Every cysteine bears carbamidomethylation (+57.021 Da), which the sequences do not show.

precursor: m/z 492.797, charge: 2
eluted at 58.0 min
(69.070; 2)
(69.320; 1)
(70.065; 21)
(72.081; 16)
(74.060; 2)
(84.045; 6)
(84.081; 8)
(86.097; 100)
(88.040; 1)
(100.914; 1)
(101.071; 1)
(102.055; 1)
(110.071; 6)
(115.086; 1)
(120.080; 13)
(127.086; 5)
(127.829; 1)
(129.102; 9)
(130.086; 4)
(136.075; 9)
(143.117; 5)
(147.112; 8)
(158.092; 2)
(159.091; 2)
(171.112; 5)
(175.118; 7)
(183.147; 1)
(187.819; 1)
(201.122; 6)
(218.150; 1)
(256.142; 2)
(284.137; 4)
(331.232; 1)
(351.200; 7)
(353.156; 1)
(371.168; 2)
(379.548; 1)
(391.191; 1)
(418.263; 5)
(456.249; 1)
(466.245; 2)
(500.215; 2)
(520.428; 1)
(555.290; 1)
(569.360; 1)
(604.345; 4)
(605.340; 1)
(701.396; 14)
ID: LGIPWSLAK
Match probability: 99%
PTMs: none | Formula: C48H77N11O11 | Protein's organism: Phaeodactylum tricornutum | Neutral mass: 983.579 Da | Order taken from the database: L1-G2
Identified fragments: y1+ at 147.112; y2+ at 218.150; y3+ at 331.232; y4+ at 418.263; y5+ at 604.345; y6+ at 701.396; y6++ at 351.200; b2+ at 171.112; y1-H2O+ at 129.102; y1-NH3+ at 130.086; y2-NH3+ at 201.122; a2+ at 143.117; internal-PW-CO at 256.142; internal-PW at 284.137; internal-PWS at 371.168; internal-PWSLA at 555.290; imm P at 70.065; imm K-NH3 at 84.081; imm L/I at 86.097; imm W at 159.091

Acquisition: Source species: Phaeodactylum tricornutum. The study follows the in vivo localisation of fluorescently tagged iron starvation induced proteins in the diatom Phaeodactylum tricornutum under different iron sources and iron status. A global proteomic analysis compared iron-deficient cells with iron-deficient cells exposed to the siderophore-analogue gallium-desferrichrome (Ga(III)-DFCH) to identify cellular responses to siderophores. Sample conditions: material: cells. Proteolysis: trypsin. Spectra from Q Exactive Plus.